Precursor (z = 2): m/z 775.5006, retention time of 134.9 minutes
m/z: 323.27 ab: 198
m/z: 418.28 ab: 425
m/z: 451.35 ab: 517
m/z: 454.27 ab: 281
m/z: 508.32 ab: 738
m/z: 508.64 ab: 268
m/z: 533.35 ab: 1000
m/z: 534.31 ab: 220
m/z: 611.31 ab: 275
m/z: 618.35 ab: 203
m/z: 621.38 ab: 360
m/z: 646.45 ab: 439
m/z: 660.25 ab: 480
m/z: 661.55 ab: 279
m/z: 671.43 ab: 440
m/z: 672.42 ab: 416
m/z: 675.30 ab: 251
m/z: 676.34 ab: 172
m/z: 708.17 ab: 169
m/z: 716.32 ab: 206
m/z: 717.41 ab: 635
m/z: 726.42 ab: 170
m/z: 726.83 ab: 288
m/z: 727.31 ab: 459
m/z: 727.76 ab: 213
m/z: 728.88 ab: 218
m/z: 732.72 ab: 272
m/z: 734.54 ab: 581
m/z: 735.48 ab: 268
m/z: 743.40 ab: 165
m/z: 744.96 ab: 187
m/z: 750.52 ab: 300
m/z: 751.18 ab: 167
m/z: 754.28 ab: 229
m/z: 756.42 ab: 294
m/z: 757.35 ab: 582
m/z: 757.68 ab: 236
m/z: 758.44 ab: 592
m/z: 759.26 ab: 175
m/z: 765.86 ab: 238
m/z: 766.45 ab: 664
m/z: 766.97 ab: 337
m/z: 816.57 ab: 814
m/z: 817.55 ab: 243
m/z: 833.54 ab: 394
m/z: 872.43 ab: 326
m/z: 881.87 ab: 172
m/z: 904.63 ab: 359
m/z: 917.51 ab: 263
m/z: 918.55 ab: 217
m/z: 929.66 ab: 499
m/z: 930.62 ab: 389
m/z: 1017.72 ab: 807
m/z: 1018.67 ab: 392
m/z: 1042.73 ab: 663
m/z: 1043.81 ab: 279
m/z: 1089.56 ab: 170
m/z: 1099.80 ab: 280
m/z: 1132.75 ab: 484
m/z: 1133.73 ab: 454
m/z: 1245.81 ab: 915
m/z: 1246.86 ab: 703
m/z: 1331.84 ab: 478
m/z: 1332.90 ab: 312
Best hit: (itraq8)-IDLAVLLGK(itraq8)
Reliability: high
PTMs: an iTRAQ 8-plex tag on the N-terminus and an iTRAQ 8-plex tag on K9
Formula: C58[13C]14H128N16[15N]2O18
Explained intensity: 47%
Bond coverage: 8 of 8
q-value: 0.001
Species: Rattus norvegicus
Observed mass: 1548.987 Da
Order taken from the database: none
Assigned peaks:
y1 +K(itraq8): 451.35
y2 +G: 508.32
y3 +L: 621.38
y4 +L: 734.54
y5 +V: 833.54
y6 +A: 904.63
y7 +L: 1017.72
y8 +D: 1132.75
b1 +(itraq8)-I: 418.28
b2 +D: 533.35
b3 +L: 646.45
b4 +A: 717.41
b5 +V: 816.57
b6 +L: 929.66
b7 +L: 1042.73
b8 +G: 1099.80
a3: 618.35
prec-H2O++: 766.45
b2 isotope: 534.31
y4 isotope: 735.48
b5 isotope: 817.55
y7 isotope: 1018.67
b7 isotope: 1043.81

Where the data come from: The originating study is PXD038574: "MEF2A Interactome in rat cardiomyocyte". The sample derives from Rattus norvegicus. Sample conditions: strain: Sprague Dawley; material: primary neonatal cardiomyocytes; treatment: anti-Flag immunoprecipitation; medium: DMEM/F12 with 10% fetal bovine serum; mixed conditions: 3 Flag-MEF2A transfected and 3 non-transfected control IPs. Protein cleavage by trypsin. These are CID spectra acquired on Orbitrap Fusion. The fragment scans are low resolution (about ±0.5 m/z).